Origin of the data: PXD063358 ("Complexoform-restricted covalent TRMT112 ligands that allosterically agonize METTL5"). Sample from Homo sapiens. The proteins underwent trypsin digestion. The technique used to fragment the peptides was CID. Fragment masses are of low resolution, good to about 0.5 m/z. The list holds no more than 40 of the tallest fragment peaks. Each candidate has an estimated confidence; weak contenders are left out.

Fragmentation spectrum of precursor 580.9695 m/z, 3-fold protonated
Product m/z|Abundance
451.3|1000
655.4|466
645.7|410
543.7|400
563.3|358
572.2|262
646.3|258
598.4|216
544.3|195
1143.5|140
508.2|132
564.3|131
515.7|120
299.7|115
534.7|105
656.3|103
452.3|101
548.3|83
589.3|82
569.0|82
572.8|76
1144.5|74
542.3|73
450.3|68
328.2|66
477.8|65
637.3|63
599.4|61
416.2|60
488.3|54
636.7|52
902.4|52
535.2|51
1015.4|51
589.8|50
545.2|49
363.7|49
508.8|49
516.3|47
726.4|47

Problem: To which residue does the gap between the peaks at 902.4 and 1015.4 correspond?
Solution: Between the peaks lies a gap of 113.0, matching leucine or isoleucine (L/I), for which the residue mass is 113.1.

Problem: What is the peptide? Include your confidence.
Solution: EEAQSLEDLAGFK[TMTpro] (confidence 99%)

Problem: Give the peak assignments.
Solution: [(451.3, "y1+"), (598.4, "y2+"), (299.7, "y2++"), (655.4, "y3+"), (328.2, "y3++"), (726.4, "y4+"), (363.7, "y4++"), (477.8, "y6++"), (542.3, "y7++"), (902.4, "b8+"), (1015.4, "b9+"), (508.2, "b9++"), (543.7, "b10++"), (1143.5, "b11+"), (572.2, "b11++"), (645.7, "b12++"), (589.8, "y8-H2O++"), (534.7, "b10-H2O++"), (563.3, "b11-H2O++"), (636.7, "b12-H2O++"), (452.3, "y1+ isotope"), (599.4, "y2+ isotope"), (656.3, "y3+ isotope"), (1144.5, "b11+ isotope")]